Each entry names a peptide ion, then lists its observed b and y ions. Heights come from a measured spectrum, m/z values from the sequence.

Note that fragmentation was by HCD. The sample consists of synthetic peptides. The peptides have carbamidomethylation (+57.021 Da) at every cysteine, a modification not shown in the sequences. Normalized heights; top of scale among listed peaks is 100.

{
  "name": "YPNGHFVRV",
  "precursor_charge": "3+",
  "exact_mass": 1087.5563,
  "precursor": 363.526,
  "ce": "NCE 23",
  "ions": [[118.086,9,"y1"],[274.187,4,"y2"],[357.706,4,"y6 2+"],[373.256,5,"y3"],[414.727,19,"y7 2+"],[463.254,100,"y8 2+"],[520.324,12,"y4"],[657.383,3,"y5"],[714.405,8,"y6"],[828.448,8,"y7"]]
}

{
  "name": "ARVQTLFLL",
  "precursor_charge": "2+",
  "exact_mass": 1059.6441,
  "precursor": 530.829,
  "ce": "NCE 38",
  "ions": [[132.102,23,"y1"],[228.146,4,"b2"],[245.186,21,"y2"],[278.664,4,"b5 2+"],[327.214,2,"b3"],[335.206,2,"b6 2+"],[455.272,6,"b4"],[556.320,34,"b5"],[669.404,77,"b6"],[816.473,100,"b7"],[929.557,13,"b8"]]
}

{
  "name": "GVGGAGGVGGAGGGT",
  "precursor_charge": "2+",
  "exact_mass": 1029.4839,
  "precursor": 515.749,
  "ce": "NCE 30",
  "ions": [[120.066,100,"y1"],[157.097,15,"b2"],[177.087,9,"y2"],[214.119,6,"b3"],[271.140,5,"b4"],[291.130,4,"y4"],[342.177,8,"b5"],[399.199,16,"b6"],[419.188,4,"y6"],[456.220,9,"b7"],[476.210,13,"y7"],[555.289,4,"b8"],[575.278,2,"y8"],[632.300,2,"y9"],[689.321,2,"y10"],[740.369,3,"b11"],[797.390,2,"b12"]]
}

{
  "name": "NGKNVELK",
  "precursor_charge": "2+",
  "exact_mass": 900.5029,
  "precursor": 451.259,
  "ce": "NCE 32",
  "ions": [[147.113,93,"y1"],[172.072,11,"b2"],[260.197,100,"y2"],[300.167,9,"b3"],[321.664,3,"b6 2+"],[365.727,19,"y6 2+"],[389.239,16,"y3"],[394.237,65,"y7 2+"],[414.210,12,"b4"],[488.308,20,"y4"],[513.278,15,"b5"],[602.351,83,"y5"],[642.321,30,"b6"],[730.446,20,"y6"],[755.405,9,"b7"],[787.467,40,"y7"]]
}

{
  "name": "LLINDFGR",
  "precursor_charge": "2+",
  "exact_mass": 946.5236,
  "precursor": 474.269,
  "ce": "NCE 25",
  "ions": [[175.119,1,"y1"],[227.175,55,"b2"],[232.140,2,"y2"],[304.643,1,"y5 2+"],[340.259,3,"b3"],[361.185,12,"y6 2+"],[379.209,11,"y3"],[417.727,4,"y7 2+"],[454.302,1,"b4"],[494.236,11,"y4"],[569.329,1,"b5"],[608.279,53,"y5"],[716.398,1,"b6"],[721.363,100,"y6"],[834.447,12,"y7"]]
}

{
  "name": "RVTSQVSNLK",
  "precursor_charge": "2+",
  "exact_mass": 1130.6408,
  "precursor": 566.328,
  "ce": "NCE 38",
  "ions": [[147.113,52,"y1"],[260.197,25,"y2"],[286.661,5,"b5 2+"],[336.195,4,"b6 2+"],[357.224,9,"b3"],[374.240,7,"y3"],[379.711,9,"b7 2+"],[444.257,14,"b4"],[461.272,16,"y4"],[493.275,3,"b9 2+"],[560.340,2,"y5"],[572.315,72,"b5"],[671.383,35,"b6"],[758.416,39,"b7"],[872.458,100,"b8"],[876.479,3,"y8"],[985.543,11,"b9"]]
}

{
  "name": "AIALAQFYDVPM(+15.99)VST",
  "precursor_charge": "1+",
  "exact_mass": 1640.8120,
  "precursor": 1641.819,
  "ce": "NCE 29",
  "ions": [[185.128,5,"b2"],[256.166,17,"b3"],[369.250,16,"b4"],[440.287,21,"b5"],[453.201,3,"y4"],[550.254,100,"y5"],[568.345,29,"b6"],[649.323,16,"y6"],[715.414,43,"b7"],[764.349,1,"y7"],[878.477,16,"b8"],[927.413,4,"y8"],[993.504,43,"b9"],[1092.572,31,"b10"],[1189.625,1,"b11"],[1336.661,3,"b12"],[1435.729,1,"b13"]]
}